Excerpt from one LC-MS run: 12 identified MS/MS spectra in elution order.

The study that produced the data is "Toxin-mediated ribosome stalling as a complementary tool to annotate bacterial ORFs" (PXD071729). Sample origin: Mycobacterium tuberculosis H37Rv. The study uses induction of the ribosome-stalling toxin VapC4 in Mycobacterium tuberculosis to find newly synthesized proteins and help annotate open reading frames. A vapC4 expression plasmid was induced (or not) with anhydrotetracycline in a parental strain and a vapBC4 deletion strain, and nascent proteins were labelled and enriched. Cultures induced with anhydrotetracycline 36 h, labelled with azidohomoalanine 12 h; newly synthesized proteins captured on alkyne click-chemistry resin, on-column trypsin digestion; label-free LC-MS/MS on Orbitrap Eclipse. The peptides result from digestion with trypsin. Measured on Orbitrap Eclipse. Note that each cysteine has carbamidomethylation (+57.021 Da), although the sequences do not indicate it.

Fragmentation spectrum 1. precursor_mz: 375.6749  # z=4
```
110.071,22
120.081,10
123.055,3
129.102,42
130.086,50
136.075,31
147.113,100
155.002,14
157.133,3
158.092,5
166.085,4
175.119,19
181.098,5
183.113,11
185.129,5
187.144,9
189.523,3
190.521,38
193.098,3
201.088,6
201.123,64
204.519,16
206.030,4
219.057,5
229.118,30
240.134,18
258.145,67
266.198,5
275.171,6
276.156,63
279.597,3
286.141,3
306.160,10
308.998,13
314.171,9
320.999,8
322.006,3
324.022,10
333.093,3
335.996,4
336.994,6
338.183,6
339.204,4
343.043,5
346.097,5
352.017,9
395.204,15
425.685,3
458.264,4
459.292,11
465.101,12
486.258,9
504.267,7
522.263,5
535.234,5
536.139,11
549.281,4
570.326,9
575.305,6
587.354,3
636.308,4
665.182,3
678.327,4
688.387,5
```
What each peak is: 175.119: y1 | 338.183: y2 | 395.204: y3 | 549.281: y5 | 678.327: y6 | 158.092: y1-NH3 | 110.071: immonium H | 120.081: immonium F | 136.075: immonium Y
Rank 1: SAHNFQHEGPGYR
Est. probability: 90%
Alternative assignments: nothing close
Modified residues: none
Calculated monoisotopic mass: 1498.6702 Da
Source protein: Uncharacterised methyltransferase Rv1498c (Rv1498c, P9WLW9)

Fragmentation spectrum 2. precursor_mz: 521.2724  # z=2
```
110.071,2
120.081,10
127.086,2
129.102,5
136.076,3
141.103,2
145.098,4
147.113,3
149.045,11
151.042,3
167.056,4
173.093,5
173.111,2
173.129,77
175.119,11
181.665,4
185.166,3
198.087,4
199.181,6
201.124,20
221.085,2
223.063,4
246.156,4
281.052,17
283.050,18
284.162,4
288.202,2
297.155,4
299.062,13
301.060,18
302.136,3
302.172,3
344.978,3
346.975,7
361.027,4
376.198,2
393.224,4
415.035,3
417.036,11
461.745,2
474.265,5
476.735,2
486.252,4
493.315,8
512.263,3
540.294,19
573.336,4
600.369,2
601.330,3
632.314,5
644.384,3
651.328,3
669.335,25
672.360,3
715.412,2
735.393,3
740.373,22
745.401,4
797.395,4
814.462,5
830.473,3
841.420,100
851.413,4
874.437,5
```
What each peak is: 175.119: y1 | 246.156: y2 | 393.224: y3 | 540.294: y4 | 669.335: y5 | 740.373: y6 | 841.420: y7 | 201.124: b2 | 302.172: b3 | 376.198: y3-NH3 | 651.328: y5-H2O | 461.745: y8-H2O++ | 284.162: b3-H2O | 173.129: a2 | 512.263: parent-H2O++ | 145.098: int(TA-CO) | 173.093: int(TA) | 302.136: int(TAE) | 120.081: immonium F
Rank 1: TVTAEFFAR
Est. probability: 99%
Alternative assignments: nothing close
Modified residues: none
Calculated monoisotopic mass: 1040.5291 Da
Source protein: Uncharacterized oxidoreductase Rv2900c (Rv2900c, P9WJP9)

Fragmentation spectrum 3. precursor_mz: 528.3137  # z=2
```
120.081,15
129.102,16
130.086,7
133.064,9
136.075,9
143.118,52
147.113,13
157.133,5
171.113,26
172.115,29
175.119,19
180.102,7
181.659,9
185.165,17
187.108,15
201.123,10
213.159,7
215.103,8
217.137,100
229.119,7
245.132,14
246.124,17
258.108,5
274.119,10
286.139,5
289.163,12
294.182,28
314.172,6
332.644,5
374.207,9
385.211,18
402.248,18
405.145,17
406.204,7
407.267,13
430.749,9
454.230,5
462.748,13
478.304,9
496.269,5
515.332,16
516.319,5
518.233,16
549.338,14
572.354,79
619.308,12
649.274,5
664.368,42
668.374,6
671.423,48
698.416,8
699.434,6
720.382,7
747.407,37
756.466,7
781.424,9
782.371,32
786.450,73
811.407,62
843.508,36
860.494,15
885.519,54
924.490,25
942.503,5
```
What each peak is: 175.119: y1 | 289.163: y3 | 402.248: y4 | 515.332: y5 | 572.354: y6 | 671.423: y7 | 786.450: y8 | 885.519: y9 | 171.113: b2 | 385.211: b4 | 143.118: a2 | 314.172: int(VVD)
Rank 1: AVVDVGLIGGR
Est. probability: 99%
Alternative assignments: nothing close
Modified residues: none
Calculated monoisotopic mass: 1054.6135 Da
Source protein: Uncharacterized protein Rv0441c (Rv0441c, P9WKW3)

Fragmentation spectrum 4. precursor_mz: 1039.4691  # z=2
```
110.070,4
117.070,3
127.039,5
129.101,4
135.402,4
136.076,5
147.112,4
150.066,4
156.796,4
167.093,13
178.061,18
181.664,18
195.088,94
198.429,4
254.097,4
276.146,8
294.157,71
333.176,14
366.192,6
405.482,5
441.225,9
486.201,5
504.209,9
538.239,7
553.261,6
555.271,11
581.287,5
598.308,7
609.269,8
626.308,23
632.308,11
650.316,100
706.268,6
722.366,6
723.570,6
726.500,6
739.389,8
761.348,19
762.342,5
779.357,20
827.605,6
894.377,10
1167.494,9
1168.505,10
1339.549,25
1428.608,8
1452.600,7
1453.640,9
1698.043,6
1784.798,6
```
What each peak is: 147.112: y1 | 333.176: y3 | 553.261: y5 | 650.316: y6 | 779.357: y7 | 894.377: y8 | 1167.494: y10 | 1339.549: y12 | 762.342: y14++ | 1784.798: y16 | 195.088: b2 | 294.157: b3 | 441.225: b4 | 555.271: b5 | 626.308: b6 | 739.389: b7 | 1428.608: b13 | 129.101: y1-H2O | 632.308: y6-H2O | 761.348: y7-H2O | 276.146: b3-H2O | 538.239: b5-NH3 | 609.269: b6-NH3 | 722.366: b7-NH3 | 167.093: a2 | 598.308: a6 | 504.209: int(PGYGE) | 110.070: immonium H | 136.076: immonium Y | 1168.505: y10 isotope
Rank 1: GHVFNALGDCLDEPGYGEK
Est. probability: 99%
Alternative assignments: nothing close
Modified residues: only the fixed ones
Calculated monoisotopic mass: 2076.9211 Da
Source protein: ATP synthase subunit beta (atpD, P9WPU5)

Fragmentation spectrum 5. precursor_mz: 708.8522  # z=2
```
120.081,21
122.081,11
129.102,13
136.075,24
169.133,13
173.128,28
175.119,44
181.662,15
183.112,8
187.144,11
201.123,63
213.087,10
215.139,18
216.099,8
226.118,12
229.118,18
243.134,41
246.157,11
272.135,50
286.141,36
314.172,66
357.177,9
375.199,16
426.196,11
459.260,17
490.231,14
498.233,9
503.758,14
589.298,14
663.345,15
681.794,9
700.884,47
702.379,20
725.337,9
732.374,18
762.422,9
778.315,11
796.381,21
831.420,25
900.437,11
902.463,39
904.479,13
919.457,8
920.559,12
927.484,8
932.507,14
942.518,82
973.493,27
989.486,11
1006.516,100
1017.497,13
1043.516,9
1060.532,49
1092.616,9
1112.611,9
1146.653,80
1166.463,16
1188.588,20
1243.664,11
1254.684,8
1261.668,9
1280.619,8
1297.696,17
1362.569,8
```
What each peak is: 175.119: y1 | 246.157: y2 | 375.199: y3 | 490.231: y4 | 589.298: y5 | 702.379: y6 | 831.420: y7 | 902.463: y8 | 973.493: y9 | 1060.532: y10 | 1188.588: y12 | 229.118: b2 | 286.141: b3 | 357.177: b4 | 927.484: b10 | 1043.516: y10-NH3 | 426.196: b5-H2O | 201.123: a2 | 216.099: int(GAS) | 314.172: int(AEL)
Rank 1: DLGASAAELVDEAR
Est. probability: 99%
Alternative assignments: nothing close
Modified residues: none
Calculated monoisotopic mass: 1415.6892 Da
Source protein: Putative antitoxin VapB12 (vapB12, P9WJ53)

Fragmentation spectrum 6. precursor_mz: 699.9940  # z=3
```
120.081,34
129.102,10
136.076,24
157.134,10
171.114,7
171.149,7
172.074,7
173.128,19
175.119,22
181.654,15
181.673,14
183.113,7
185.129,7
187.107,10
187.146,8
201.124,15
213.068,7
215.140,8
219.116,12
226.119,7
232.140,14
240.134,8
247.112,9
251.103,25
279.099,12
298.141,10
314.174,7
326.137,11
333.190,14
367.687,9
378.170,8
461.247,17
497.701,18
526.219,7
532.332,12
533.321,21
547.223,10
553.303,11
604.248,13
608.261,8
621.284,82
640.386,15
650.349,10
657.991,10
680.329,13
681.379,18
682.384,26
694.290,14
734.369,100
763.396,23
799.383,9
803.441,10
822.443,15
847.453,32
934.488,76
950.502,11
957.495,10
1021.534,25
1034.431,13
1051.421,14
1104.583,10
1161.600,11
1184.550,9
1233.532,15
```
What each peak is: 175.119: y1 | 232.140: y2 | 333.190: y3 | 461.247: y4 | 621.284: y5 | 734.369: y6 | 367.687: y6++ | 847.453: y7 | 934.488: y8 | 1104.583: y10 | 1161.600: y11 | 247.112: b2 | 547.223: b5 | 694.290: b6 | 1051.421: b10 | 604.248: y5-NH3 | 183.113: b2-CH4SO | 240.134: b3-CH4SO | 1233.532: b12-H2O | 219.116: a2 | 171.114: int(GL) | 172.074: int(NG) | 173.128: int(LS-CO) | 201.124: int(LS) | 120.081: immonium F
Rank 1: M(+15.99)VGENFENGGLSLICQTGR
Est. probability: 99%
Alternative assignments: nothing close
Modified residues: oxidation on M1
Calculated monoisotopic mass: 2096.9619 Da
Source protein: L-gulono-1,4-lactone dehydrogenase (Rv1771, P9WIT3)
Apparently also in the isolation window: DYVAQFEASALGK/2 at m/z 699.85, with 279.099: b2 | 378.170: b3 | 822.443: y8 | 950.502: y9 | 1021.534: y10

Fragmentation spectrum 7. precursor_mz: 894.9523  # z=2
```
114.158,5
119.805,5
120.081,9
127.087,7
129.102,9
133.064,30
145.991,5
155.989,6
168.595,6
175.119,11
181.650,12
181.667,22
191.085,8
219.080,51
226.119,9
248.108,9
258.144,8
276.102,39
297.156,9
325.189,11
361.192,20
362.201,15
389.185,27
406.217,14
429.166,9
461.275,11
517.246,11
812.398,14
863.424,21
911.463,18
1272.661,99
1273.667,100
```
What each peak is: 362.201: y3 | 461.275: y4 | 863.424: y7 | 1272.661: y12 | 219.080: b2 | 276.102: b3 | 389.185: b4 | 517.246: b5 | 129.102: y1-H2O | 258.144: y2-NH3 | 325.189: b4-CH4SO | 191.085: a2 | 248.108: a3 | 361.192: a4 | 226.119: int(QP) | 297.156: int(QPA) | 1273.667: y12 isotope
Rank 1: M(+15.99)AGLQPAGAICEIVSQK
Est. probability: 90%
Alternative assignments: nothing close
Modified residues: oxidation on M1
Calculated monoisotopic mass: 1787.8910 Da
Source protein: Riboflavin biosynthesis protein RibBA (ribBA, P9WHF1)

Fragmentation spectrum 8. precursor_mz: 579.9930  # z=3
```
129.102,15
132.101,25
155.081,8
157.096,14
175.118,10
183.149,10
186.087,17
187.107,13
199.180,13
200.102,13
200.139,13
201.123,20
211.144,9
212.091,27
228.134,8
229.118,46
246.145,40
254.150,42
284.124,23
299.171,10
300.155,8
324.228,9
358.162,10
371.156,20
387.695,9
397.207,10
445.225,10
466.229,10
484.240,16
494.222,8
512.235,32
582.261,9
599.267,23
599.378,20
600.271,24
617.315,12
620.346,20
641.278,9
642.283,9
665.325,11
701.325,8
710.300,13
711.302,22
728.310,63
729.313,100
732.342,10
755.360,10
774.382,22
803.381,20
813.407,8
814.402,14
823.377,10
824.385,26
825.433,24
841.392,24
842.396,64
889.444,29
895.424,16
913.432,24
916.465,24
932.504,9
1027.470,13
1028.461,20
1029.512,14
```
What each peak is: 175.118: y1 | 617.315: y5 | 732.342: y6 | 803.381: y7 | 916.465: y8 | 620.346: y11++ | 200.102: b3 | 299.171: b4 | 358.162: y6-NH3++
Rank 1: GAAVVTPLLLADAYHAR
Est. probability: 90%
Alternative assignments: nothing close
Modified residues: none
Calculated monoisotopic mass: 1736.9574 Da
Source protein: Ferrochelatase Che1 (che1, P71751)
Apparently also in the isolation window: SPADLDELANL/2 at m/z 579.29, with 132.101: y1 | 246.145: y2 | 371.156: b4 | 484.240: b5 | 599.267: b6 | 728.310: b7 | 841.392: b8

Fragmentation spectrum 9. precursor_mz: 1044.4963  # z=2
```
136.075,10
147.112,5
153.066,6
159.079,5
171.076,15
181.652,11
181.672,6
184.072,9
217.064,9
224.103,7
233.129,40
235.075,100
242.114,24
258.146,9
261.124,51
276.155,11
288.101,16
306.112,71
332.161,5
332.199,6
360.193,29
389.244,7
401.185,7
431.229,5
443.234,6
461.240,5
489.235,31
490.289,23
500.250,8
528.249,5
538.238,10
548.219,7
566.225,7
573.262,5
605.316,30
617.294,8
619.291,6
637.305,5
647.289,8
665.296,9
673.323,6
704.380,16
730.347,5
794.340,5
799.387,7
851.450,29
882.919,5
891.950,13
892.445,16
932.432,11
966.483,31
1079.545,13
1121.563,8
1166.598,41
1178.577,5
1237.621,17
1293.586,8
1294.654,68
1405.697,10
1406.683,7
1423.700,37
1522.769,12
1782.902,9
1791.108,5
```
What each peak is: 147.112: y1 | 276.155: y2 | 389.244: y3 | 490.289: y4 | 605.316: y5 | 704.380: y6 | 851.450: y7 | 966.483: y8 | 1166.598: y10 | 1237.621: y11 | 1294.654: y12 | 1423.700: y13 | 1522.769: y14 | 1782.902: y16 | 891.950: y16++ | 235.075: b2 | 306.112: b3 | 566.225: b5 | 665.296: b6 | 794.340: b7 | 258.146: y2-H2O | 1405.697: y13-H2O | 1406.683: y13-NH3 | 171.076: b2-CH4SO | 217.064: b2-H2O | 242.114: b3-CH4SO | 288.101: b3-H2O | 548.219: b5-H2O | 647.289: b6-H2O | 730.347: b7-CH4SO | 538.238: a5 | 637.305: a6 | 233.129: int(PY-CO) | 261.124: int(PY) | 332.161: int(APY) | 360.193: int(PYV) | 431.229: int(APYV) | 489.235: int(PYVE) | 617.294: int(PYVEGA) | 136.075: immonium Y | 892.445: y16++ isotope
Rank 1: M(+15.99)SAPYVEGASIDFVDTIEK
Est. probability: 99%
Alternative assignments: nothing close
Modified residues: oxidation on M1
Calculated monoisotopic mass: 2086.9769 Da
Source protein: Protein Rv2204c (Rv2204c, P9WMN5)

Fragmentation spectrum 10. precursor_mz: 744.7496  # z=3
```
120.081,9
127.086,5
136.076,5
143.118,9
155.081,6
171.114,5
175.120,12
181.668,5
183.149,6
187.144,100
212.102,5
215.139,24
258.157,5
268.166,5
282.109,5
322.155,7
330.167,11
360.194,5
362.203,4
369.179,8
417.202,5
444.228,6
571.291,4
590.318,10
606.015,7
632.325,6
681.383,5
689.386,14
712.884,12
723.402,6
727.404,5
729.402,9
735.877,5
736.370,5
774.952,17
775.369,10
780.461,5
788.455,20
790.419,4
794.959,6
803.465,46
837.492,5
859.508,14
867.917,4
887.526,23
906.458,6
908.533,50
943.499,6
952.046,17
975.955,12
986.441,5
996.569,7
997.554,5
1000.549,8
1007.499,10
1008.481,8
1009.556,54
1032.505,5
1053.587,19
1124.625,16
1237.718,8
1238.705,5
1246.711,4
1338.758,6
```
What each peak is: 175.120: y1 | 859.508: y8 | 996.569: y9 | 1053.587: y10 | 1124.625: y11 | 1237.718: y12 | 1338.758: y13 | 774.952: y15++ | 803.465: y16++ | 908.533: y18++ | 952.046: y19++ | 1009.556: y20++ | 215.139: b2 | 330.167: b3 | 417.202: b4 | 794.959: y16-NH3++ | 1000.549: y20-H2O++ | 187.144: a2 | 143.118: int(IG-CO) | 171.114: int(IG) | 268.166: int(PIG)
Rank 1: TIDSPIGPLTLAGHGSVLTNLR
Est. probability: 99%
Alternative assignments: nothing close
Modified residues: none
Calculated monoisotopic mass: 2231.2274 Da
Source protein: Methylated-DNA--protein-cysteine methyltransferase (ogt, P9WJW5)
Apparently also in the isolation window: GPHAPDSLPGGPYVVVVDLTGGK/3 at m/z 744.73, with 155.081: b2 | 362.203: y4 | 590.318: y6 | 689.386: y7 | 788.455: y8 | 887.526: y9 | 1246.711: y12

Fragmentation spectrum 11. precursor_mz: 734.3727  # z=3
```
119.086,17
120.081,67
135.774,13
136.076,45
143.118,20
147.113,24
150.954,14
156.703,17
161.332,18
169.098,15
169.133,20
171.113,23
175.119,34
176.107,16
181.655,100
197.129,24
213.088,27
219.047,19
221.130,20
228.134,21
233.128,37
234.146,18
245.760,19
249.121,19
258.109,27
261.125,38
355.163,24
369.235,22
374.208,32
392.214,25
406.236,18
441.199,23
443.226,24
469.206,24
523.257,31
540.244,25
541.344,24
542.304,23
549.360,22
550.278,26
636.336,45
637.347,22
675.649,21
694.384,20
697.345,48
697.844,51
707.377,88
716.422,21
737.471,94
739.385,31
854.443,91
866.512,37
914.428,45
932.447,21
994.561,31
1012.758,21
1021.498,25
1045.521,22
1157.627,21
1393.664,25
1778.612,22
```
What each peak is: 147.113: y1 | 234.146: y2 | 392.214: y4 | 523.257: y5 | 636.336: y6 | 707.377: y7 | 854.443: y8 | 1393.664: y14 | 697.345: y14++ | 249.121: b2 | 374.208: y4-H2O | 221.130: a2 | 258.109: int(GAE) | 355.163: int(PGAE) | 469.206: int(PGAEN) | 540.244: int(PGAENA) | 120.081: immonium F | 136.076: immonium Y | 697.844: y14++ isotope
Rank 1: FTPYLSVPGAENAFALMSASK
Est. probability: 90%
Alternative assignments: nothing close
Modified residues: none
Calculated monoisotopic mass: 2200.0874 Da
Source protein: Putative cystathionine beta-lyase (Rv2294, P9WQ83)

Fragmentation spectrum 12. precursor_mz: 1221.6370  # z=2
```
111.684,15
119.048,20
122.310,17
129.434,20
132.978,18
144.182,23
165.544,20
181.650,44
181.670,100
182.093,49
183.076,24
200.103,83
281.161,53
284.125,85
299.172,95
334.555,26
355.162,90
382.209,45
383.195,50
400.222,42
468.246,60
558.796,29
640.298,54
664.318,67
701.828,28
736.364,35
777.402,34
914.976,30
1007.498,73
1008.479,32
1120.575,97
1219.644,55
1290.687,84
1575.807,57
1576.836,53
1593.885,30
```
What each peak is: 664.318: y6 | 777.402: y7 | 1007.498: y9 | 1120.575: y10 | 1219.644: y11 | 1290.687: y12 | 1575.807: y15 | 200.103: b2 | 299.172: b3 | 400.222: b4 | 182.093: b2-H2O | 183.076: b2-NH3 | 281.161: b3-H2O | 382.209: b4-H2O | 383.195: b4-NH3 | 736.364: b8-H2O | 284.125: int(PAD) | 355.162: int(PADA) | 468.246: int(PADAI)
Rank 1: QAVTPADAIGDIAVITELTDDSVK
Est. probability: 90%
Alternative assignments: nothing close
Modified residues: none
Calculated monoisotopic mass: 2441.2537 Da
Source protein: NAD-specific glutamate dehydrogenase (gdh, O53203)